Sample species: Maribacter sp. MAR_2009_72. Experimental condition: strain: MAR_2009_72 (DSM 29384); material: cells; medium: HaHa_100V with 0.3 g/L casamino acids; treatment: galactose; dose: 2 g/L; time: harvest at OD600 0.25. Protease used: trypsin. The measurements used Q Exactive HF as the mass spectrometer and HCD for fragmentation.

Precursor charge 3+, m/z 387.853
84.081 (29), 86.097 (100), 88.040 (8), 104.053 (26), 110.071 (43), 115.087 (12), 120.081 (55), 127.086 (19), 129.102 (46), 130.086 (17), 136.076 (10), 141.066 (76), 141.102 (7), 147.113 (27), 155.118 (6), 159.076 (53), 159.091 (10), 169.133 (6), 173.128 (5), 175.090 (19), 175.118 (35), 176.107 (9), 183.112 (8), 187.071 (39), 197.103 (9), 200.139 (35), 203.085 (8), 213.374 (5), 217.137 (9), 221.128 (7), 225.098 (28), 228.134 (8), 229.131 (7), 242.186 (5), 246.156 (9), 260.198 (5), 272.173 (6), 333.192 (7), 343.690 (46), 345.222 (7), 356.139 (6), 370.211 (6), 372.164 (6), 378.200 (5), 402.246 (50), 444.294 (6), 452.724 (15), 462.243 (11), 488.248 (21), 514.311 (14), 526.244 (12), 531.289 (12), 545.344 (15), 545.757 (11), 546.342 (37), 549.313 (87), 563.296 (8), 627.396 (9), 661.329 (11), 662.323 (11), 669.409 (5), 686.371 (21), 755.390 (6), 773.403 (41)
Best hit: ADAMSHFGVAR
Chance of being right: 0.99
PTMs: none
Formula: C49H76N16O15S
Calculated monoisotopic mass: 1160.5397 Da
Matched intensity: 52%
Measured neutral mass: 1160.537 Da
Stretches of unproven order: none
Peak labels: 88.040 [immonium D], 104.053 [immonium M], 110.071 [immonium H], 120.081 [immonium F], 159.076 [a2], 175.090 [internal-AM-CO], 175.118 [y1], 187.071 [b2], 197.103 [internal-SH-CO], 203.085 [internal-AM], 225.098 [internal-SH], 228.134 [internal-GVA], 229.131 [y2-NH3], 246.156 [y2], 343.690 [y6++], 345.222 [y3], 356.139 [internal-MSH], 372.164 [internal-SHF], 378.200 [y7-H2O++], 402.246 [y4], 452.724 [y8++], 488.248 [y9++], 545.757 [y10++], 549.313 [y5], 686.371 [y6], 755.390 [y7-H2O], 773.403 [y7]